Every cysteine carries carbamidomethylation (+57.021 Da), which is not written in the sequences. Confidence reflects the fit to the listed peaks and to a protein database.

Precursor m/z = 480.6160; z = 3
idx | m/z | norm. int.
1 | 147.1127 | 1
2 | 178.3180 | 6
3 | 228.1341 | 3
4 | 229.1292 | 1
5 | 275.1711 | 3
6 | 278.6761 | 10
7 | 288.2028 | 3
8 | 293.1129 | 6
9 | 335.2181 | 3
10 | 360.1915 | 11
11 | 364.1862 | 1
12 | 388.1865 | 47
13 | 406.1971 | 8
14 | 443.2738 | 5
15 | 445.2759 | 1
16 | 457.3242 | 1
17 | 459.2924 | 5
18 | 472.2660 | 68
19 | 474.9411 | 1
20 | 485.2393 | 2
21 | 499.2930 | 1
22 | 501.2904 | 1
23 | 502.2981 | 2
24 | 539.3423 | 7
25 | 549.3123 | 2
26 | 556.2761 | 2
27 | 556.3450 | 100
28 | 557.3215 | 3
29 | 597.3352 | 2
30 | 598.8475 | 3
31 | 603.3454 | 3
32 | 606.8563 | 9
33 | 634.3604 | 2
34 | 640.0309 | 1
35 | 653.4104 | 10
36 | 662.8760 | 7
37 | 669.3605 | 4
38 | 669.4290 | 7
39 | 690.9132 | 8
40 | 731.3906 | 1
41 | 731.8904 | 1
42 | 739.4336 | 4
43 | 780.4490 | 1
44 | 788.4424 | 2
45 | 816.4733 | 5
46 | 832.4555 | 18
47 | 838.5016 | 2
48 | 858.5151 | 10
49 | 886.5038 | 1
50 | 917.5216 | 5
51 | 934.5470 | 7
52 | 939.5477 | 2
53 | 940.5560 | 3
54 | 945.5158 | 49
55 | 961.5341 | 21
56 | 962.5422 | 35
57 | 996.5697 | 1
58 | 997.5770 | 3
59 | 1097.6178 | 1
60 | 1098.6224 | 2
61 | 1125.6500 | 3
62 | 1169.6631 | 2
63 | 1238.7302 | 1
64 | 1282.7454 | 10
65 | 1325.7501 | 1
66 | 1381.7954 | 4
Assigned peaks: y2 (288.20) | y10++ (557.32) | y11++ (606.86) | z6 (739.43) | z7 (838.50) | z8 (939.55) | z9 (996.57) | z10 (1097.62) | z10++ (549.31) | z11++ (598.85) | z12++ (662.88) | b2 (228.13) | c4 (445.28) | c5 (502.30) | c6 (603.35) | c8 (858.52) | c11 (1169.66) | c12 (1282.75) | z8+H (940.56) | z9+H (997.58) | z10+H (1098.62) | z12+H (1325.75) | c5-H (501.29) | prec-NH3+++ (474.94)
Putative IDs:
- VQVTGTVRDPVLR (0.90)
Share of listed intensity explained: 14%
Cleavages seen: 10 of 12
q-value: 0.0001
Observed mass: 1438.826 Da
Residues whose order the peaks leave open: D9-V11

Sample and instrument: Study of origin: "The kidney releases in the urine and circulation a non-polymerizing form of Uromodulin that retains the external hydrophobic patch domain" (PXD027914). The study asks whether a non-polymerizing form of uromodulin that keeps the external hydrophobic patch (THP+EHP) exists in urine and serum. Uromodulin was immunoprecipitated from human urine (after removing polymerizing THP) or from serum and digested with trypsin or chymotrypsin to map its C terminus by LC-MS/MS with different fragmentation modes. Experimental condition: organism: Homo sapiens; method: Orbitrap Fusion Lumos, trypsin digest, EThcD. Proteins were cut into peptides with trypsin. Fragmentation: EThcD.